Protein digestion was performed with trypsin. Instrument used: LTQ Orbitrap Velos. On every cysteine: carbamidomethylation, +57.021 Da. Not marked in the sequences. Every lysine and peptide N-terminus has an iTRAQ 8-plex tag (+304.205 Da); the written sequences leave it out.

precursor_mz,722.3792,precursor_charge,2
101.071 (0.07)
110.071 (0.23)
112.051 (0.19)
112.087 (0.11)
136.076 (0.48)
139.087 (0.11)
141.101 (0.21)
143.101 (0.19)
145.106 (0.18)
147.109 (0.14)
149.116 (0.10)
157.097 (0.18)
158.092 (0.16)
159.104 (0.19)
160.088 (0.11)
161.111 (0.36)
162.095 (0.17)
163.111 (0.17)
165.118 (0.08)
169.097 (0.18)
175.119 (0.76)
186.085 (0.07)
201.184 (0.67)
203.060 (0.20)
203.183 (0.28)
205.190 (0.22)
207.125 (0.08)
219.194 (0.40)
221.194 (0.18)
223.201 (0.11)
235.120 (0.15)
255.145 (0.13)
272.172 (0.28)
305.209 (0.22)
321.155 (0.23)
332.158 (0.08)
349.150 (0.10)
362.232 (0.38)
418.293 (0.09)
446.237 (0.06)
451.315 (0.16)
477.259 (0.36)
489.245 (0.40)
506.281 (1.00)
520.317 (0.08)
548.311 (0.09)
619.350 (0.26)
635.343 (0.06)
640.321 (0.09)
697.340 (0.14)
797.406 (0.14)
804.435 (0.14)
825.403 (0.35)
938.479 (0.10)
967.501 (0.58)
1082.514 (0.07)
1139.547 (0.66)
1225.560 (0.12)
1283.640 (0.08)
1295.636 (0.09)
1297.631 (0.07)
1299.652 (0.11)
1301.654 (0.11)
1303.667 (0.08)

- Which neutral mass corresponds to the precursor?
  Neutral mass: 1442.744 Da; formula: (m/z − 1.00728) × 2.

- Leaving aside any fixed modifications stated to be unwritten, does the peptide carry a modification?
  Negative.

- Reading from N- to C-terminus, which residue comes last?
  Arginine (R)

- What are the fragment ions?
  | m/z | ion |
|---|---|
| 175.119 | y1 +R |
| 506.281 | y4 +PAY |
| 619.350 | y5 +L |
| 804.435 | y7 +GQ |
| 967.501 | y8 +Y |
| 1082.514 | y9 +D |
| 362.232 | b1 +G |
| 477.259 | b2 +D |
| 640.321 | b3 +Y |
| 697.340 | b4 +G |
| 825.403 | b5 +Q |
| 938.479 | b6 +L |
| 158.092 | y1-NH3 |
| 321.155 | y2-NH3 |
| 489.245 | y4-NH3 |
| 797.406 | a5 |
| 141.101 | int. PA-CO |
| 169.097 | int. PA |
| 186.085 | int. GQ |
| 332.158 | int. PAY |
| 349.150 | int. YGQ |
| 101.071 | Imm-Q |
| 112.087 | Imm-R-NH3 |
| 136.076 | Imm-Y |
| 305.209 | cleaved tag |

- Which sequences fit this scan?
  GDYGQLPAYR (confidence 0.99)

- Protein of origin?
  Uncharacterized protein (PTTT1_LOCUS623, A0A8J9X289), residues 67 to 76.

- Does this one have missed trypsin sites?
  Zero missed sites.

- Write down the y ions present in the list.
  y1, y4, y5, y7, y8 and y9.

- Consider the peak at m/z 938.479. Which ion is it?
  m/z 938.479 represents b6, namely the first 6 residues (GDYGQL), charge 1+.